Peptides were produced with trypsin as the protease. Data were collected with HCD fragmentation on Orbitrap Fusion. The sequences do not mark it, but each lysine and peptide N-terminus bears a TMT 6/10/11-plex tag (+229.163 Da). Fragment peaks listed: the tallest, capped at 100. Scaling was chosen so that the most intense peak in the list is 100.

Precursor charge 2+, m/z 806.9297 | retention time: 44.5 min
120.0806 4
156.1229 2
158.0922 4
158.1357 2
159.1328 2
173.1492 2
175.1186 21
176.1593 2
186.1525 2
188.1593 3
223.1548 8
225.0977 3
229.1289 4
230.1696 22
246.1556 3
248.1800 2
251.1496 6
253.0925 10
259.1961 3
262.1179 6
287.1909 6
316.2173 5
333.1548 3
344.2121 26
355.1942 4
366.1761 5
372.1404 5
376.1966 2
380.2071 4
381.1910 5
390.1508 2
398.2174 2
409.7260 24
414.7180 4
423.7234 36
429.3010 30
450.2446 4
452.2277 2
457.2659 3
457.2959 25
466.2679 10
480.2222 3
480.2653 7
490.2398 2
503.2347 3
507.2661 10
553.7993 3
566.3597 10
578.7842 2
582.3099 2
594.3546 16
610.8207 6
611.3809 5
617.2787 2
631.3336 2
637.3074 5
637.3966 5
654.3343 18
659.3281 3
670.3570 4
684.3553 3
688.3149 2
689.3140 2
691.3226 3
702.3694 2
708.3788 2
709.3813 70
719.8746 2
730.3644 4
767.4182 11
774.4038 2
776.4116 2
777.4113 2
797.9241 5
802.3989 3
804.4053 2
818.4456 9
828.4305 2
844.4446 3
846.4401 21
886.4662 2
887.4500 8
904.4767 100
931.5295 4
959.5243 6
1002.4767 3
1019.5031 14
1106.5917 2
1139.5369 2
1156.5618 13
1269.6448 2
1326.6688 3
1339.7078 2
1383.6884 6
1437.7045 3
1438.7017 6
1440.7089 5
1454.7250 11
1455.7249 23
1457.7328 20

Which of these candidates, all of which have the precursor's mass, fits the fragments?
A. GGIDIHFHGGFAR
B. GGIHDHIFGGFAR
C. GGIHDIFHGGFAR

The answer is GGIHDHIFGGFAR, option B. Matched b and y ions stand at 17 for A, 27 for B and 21 for C.

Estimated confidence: 99%
Fragment annotation:
mz,ion
175.12,y1
246.16,y2
450.24,y4
507.27,y5
654.33,y6
767.42,y7
904.48,y8
1019.50,y9
1156.56,y10
578.78,y10^2+
1269.64,y11
1326.67,y12
287.19,b1
344.21,b2
457.30,b3
594.35,b4
709.38,b5
846.44,b6
423.72,b6^2+
959.52,b7
480.27,b7^2+
1106.59,b8
553.80,b8^2+
582.31,b9^2+
610.82,b10^2+
684.36,b11^2+
719.87,b12^2+
158.09,y1-NH3
229.13,y2-NH3
376.20,y3-NH3
490.24,y5-NH3
637.31,y6-NH3
887.45,y8-NH3
1002.48,y9-NH3
1139.54,y10-NH3
828.43,b6-H2O
414.72,b6-H2O^2+
259.20,a1
316.22,a2
429.30,a3
566.36,a4
818.45,a6
931.53,a7
797.92,parent-H2O^2+
223.15,int(IH-CO)
225.10,int(HD-CO)
251.15,int(IH)
253.09,int(HD)
262.12,int(FGG)
333.15,int(GGFA)
366.18,int(IHD)
390.15,int(HDH)
398.22,int(HIF)
503.23,int(IHDH)
120.08,Imm-F
230.17,tag ion